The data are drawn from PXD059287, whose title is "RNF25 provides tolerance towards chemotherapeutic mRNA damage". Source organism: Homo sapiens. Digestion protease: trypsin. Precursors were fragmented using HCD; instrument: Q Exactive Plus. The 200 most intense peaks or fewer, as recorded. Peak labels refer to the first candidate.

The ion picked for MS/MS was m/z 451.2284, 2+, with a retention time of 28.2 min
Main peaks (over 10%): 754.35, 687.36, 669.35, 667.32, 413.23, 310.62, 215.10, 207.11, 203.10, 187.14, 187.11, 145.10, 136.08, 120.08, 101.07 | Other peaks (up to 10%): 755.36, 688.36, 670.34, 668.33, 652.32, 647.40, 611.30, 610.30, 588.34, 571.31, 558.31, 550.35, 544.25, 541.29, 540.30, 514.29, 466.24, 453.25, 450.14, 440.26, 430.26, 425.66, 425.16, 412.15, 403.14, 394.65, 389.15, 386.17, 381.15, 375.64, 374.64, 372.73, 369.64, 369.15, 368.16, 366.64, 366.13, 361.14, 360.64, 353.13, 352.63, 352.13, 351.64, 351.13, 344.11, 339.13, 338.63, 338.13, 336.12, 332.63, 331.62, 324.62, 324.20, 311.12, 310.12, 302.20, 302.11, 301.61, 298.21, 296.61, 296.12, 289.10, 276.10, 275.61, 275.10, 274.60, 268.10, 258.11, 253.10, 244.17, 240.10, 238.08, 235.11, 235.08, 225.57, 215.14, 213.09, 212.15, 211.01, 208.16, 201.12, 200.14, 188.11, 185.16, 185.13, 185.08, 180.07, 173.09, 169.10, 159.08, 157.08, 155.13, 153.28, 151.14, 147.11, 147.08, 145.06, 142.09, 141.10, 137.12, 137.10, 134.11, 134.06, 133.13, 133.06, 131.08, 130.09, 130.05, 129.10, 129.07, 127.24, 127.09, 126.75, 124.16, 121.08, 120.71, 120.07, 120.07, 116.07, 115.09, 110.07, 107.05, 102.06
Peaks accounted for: 155.13 is y1 +K(+8) | 302.20 is y2 +F | 430.26 is y3 +Q | 558.31 is y4 +Q | 687.36 is y5 +E | 215.10 is b2 +DV | 137.12 is y1-H2O | 413.23 is y3-NH3 | 540.30 is y4-H2O | 541.29 is y4-NH3 | 669.35 is y5-H2O | 187.11 is a2 | 368.16 is internal-EQQ-H2O | 386.17 is internal-EQQ | 101.07 is immonium Q | 102.06 is immonium E | 120.08 is immonium F | 121.08 is immonium F isotope | 188.11 is a2 isotope | 688.36 is y5 isotope
Possible identities:
- DVEQQFK(+8) - 99%
PTMs: a heavy SILAC label on K7 | Chemical formula: C33[13C]6H60N8[15N]2O14 | Calculated mass: 900.4432 Da | Bond coverage: 5 of 6 | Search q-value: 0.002 | Precursor neutral mass: 900.442 Da